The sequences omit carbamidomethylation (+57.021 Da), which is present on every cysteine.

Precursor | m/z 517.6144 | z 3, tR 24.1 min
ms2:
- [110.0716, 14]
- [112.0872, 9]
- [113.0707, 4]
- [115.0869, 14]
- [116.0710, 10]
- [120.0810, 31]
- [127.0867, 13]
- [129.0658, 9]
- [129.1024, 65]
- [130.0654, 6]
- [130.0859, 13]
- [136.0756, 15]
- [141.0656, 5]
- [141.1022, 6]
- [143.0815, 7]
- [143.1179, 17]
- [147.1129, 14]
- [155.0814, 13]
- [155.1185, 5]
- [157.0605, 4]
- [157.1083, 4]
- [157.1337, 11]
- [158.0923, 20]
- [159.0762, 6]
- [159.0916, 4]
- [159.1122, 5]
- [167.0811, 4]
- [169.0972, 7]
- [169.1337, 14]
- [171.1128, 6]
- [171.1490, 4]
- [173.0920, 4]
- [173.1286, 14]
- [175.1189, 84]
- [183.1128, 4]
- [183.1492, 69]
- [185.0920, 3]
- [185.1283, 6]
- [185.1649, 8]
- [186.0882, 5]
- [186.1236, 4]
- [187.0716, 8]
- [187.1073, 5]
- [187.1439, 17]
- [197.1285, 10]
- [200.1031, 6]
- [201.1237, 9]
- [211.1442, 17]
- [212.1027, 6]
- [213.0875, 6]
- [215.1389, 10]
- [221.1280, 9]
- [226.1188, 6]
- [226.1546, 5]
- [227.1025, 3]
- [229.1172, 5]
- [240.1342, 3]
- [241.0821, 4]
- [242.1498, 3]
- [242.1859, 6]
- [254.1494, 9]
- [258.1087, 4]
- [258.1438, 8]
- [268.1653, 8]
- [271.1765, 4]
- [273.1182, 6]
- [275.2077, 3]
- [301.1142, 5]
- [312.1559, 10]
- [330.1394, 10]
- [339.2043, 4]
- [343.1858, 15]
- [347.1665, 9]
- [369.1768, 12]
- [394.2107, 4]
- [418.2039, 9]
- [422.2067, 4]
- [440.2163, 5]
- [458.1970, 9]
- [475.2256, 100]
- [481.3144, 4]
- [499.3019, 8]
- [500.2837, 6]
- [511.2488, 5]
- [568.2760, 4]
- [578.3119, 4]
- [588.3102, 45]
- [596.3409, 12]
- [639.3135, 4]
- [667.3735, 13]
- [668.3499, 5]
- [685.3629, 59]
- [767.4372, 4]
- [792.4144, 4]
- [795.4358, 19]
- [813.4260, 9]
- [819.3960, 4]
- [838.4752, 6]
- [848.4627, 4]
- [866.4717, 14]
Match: KVGPVDAAGAPLGAGDR
Conf.: 0.99
Not ruled out: none
PTMs: none | Formula: C66H111N21O22 | Bonds covered: 11 of 16 | Stretches of unproven order: K1-V5, G15-D16
Identified fragments: y1 (175.1189) | y3 (347.1665) | y4 (418.2039) | y5 (475.2256) | y6 (588.3102) | y7 (685.3629) | y7^2 (343.1858) | y9 (813.4260) | b5 (481.3144) | b6 (596.3409) | b7 (667.3735) | b9 (795.4358) | b10 (866.4717) | y1-H2O (157.1083) | y1-NH3 (158.0923) | y2-NH3 (273.1182) | y3-NH3 (330.1394) | y5-NH3 (458.1970) | b2-NH3 (211.1442) | b3-NH3 (268.1653) | b4-NH3^2 (183.1128) | b10-H2O (848.4627) | a9 (767.4372) | a10 (838.4752) | internal-AA-CO (115.0869) | internal-GP-CO (127.0867) | internal-AG (129.0658) | internal-AP-CO (141.1022) | internal-AA (143.0815) | internal-LG-CO (143.1179) | internal-GP (155.0814) | internal-DA-CO (159.0762) | internal-AP (169.0972) | internal-PV-CO (169.1337) | internal-LG (171.1128) | internal-GAG (186.0882) | internal-DA (187.0716) | internal-PV (197.1285) | internal-AAG (200.1031) | internal-GAP (226.1188) | internal-LGA (242.1498) | internal-VGP (254.1494) | internal-DAA (258.1087) | internal-GAGD (301.1142) | internal-PVD (312.1559) | internal-GAPL (339.2043) | internal-GPVD (369.1768) | internal-PVDAAG (511.2488) | imm R-NH3 (112.0872)

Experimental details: Digestion protease: trypsin. Peptides were fragmented with HCD.